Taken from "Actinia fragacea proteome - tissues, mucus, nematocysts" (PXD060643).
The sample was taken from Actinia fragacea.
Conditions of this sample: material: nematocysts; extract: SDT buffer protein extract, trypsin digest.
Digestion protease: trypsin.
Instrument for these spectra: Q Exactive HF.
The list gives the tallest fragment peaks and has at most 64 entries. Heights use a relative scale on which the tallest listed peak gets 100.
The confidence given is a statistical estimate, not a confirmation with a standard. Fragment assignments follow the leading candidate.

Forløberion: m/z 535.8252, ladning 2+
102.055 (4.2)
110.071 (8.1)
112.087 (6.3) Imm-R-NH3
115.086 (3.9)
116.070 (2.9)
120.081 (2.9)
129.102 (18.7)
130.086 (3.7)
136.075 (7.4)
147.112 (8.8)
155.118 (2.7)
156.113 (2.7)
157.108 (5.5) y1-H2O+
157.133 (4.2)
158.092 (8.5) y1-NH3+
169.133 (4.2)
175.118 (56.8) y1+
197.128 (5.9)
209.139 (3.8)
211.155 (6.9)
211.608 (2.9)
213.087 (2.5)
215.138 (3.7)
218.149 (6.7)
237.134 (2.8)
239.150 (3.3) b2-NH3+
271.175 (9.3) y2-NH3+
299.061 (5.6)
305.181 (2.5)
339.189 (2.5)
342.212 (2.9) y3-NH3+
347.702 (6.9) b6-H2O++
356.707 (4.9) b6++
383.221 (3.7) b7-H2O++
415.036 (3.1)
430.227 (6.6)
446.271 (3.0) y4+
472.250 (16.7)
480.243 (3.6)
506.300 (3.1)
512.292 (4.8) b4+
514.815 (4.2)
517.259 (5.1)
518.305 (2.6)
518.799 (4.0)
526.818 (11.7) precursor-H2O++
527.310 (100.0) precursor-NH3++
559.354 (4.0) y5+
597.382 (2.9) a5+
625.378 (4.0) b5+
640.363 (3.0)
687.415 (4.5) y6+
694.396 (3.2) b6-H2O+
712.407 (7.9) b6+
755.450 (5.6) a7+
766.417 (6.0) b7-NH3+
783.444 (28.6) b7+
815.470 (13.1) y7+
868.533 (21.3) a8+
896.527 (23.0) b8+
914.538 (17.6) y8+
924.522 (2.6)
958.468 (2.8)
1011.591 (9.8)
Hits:
* RVQQLSAIR 99%
Mods: none
Chemical formula: C45H83N17O13
Calculated monoisotopic mass: 1069.6356 Da
Share of listed intensity explained: 66%
Bonds covered: 8 of 8
From protein: Myosin-10-like (LOC116307794, A0A6P8J216)
Position in protein: 797-805
Measured neutral mass: 1069.636 Da
Stretches of unproven order: none